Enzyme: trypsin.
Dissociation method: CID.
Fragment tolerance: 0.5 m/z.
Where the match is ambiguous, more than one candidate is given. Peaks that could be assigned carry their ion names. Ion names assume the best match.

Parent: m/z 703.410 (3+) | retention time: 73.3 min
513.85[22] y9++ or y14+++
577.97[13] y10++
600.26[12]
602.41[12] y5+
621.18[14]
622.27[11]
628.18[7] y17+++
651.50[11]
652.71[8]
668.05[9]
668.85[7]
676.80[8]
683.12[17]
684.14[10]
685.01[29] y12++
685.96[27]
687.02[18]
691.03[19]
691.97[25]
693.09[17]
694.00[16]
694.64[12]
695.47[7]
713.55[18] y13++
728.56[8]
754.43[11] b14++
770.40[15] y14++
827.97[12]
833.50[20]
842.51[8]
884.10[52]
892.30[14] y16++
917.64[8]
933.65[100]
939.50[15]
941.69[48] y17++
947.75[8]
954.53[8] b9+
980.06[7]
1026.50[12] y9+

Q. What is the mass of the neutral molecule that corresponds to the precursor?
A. First m/z − 1.00728, then × 3: 2107.208 Da.

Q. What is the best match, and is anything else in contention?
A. {"LLVEDIGTLKPTILC[Carbamidomethyl]AVPR": "near certain"}